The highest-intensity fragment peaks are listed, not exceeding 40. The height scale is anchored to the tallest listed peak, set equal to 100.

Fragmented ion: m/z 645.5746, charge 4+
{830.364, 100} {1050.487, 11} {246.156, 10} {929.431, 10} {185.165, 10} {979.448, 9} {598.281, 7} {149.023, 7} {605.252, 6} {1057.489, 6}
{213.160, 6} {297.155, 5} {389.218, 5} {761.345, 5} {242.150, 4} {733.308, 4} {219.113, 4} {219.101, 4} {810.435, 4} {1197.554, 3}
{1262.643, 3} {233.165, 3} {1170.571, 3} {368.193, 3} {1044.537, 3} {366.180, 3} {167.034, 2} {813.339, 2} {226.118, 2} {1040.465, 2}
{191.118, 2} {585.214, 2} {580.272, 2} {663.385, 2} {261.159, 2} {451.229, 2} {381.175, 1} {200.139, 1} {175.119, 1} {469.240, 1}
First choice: VLPAQATEYAFAFIQVPQDEDAR [99%]
PTMs: none | Error: -0.4 ppm | Share of listed intensity explained: 82% | Bonds covered: 12 of 22 | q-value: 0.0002 | Protein match: Staphylococcal nuclease domain-containing protein 1 (Snd1, Q78PY7) | Observed mass: 2578.269 Da | Residues the ladder does not order: V1-L2, P3-E8, Y9-A10, F11-A12, D19-D21
Marked peaks:
{830.364, 100}[y7] {1050.487, 11}[?] {246.156, 10}[y2] {929.431, 10}[y8] {185.165, 10}[a2] {979.448, 9}[?] {598.281, 7}[internal PAQATE] {149.023, 7}[?] {605.252, 6}[y5] {1057.489, 6}[y9]
{213.160, 6}[b2] {297.155, 5}[internal PAQ] {389.218, 5}[internal FIQ] {761.345, 5}[?] {242.150, 4}[internal IQ] {733.308, 4}[y6] {219.113, 4}[internal AF] {219.101, 4}[?] {810.435, 4}[b8] {1197.554, 3}[?]
{1262.643, 3}[b12] {233.165, 3}[internal FI-CO] {1170.571, 3}[y10] {368.193, 3}[internal PAQA] {1044.537, 3}[b10] {366.180, 3}[internal FAF] {167.034, 2}[?] {813.339, 2}[y7-NH3] {226.118, 2}[internal PQ] {1040.465, 2}[y9-NH3]
{191.118, 2}[internal AF-CO] {585.214, 2}[internal PQDED] {580.272, 2}[?] {663.385, 2}[b7-H2O] {261.159, 2}[internal FI] {451.229, 2}[?] {381.175, 1}[?] {200.139, 1}[?] {175.119, 1}[y1] {469.240, 1}[internal PAQAT]

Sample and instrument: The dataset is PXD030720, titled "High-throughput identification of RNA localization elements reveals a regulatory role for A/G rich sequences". Sample source (organism): Mus musculus. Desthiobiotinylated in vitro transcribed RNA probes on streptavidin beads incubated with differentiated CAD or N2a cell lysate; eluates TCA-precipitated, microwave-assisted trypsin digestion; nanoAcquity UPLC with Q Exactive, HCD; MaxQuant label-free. Recorded for this sample: material: RNA pull-down eluate from differentiated neuronal cell lysate; extract: desthiobiotinylated RNA affinity purification. The digesting enzyme was trypsin. MS/MS acquired on Q Exactive HF. Fragment peaks have been charge-reduced to 1+ wherever their charge could be determined.